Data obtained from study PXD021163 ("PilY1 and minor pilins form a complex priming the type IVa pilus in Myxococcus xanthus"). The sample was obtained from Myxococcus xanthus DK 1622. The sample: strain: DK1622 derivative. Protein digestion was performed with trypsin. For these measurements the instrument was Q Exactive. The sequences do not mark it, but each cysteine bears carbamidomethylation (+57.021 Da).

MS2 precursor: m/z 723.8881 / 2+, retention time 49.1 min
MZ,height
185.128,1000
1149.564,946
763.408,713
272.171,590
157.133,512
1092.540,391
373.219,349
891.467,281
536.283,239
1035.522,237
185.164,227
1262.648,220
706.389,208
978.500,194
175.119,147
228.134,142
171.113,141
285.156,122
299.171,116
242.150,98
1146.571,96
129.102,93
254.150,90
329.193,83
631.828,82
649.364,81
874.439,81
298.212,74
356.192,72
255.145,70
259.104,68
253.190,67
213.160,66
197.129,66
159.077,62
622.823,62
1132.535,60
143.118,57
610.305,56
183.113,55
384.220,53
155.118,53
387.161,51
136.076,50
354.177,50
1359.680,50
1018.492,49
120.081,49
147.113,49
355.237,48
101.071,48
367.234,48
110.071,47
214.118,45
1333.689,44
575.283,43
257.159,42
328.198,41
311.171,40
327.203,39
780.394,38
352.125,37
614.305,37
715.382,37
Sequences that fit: {"LALGGGSQGGLYTPR": "50%", "LALGGGSQGGIYTPR": "50%"}
Observed mass: 1445.762 Da
Marked peaks (best match): 175.12 = y1, 272.17 = y2, 373.22 = y3, 536.28 = y4, 649.36 = y5, 706.39 = y6, 763.41 = y7, 891.47 = y8, 978.50 = y9, 1035.52 = y10, 1092.54 = y11, 1149.56 = y12, 575.28 = y12^2, 1262.65 = y13, 631.83 = y13^2, 1333.69 = y14, 185.13 = b2, 298.21 = b3, 355.24 = b4, 255.15 = y2-NH3, 356.19 = y3-NH3, 874.44 = y8-NH3, 1018.49 = y10-NH3, 1132.54 = y12-NH3, 622.82 = y13-H2O^2, 780.39 = b10-H2O, 157.13 = a2, 715.38 = precursor-NH3^2, 143.12 = internal LG-CO, 171.11 = internal LG, 228.13 = internal LGG, 242.15 = internal ALG, 259.10 = internal GGGS, 285.16 = internal LGGG, 299.17 = internal ALGG, 101.07 = immonium Q, 136.08 = immonium Y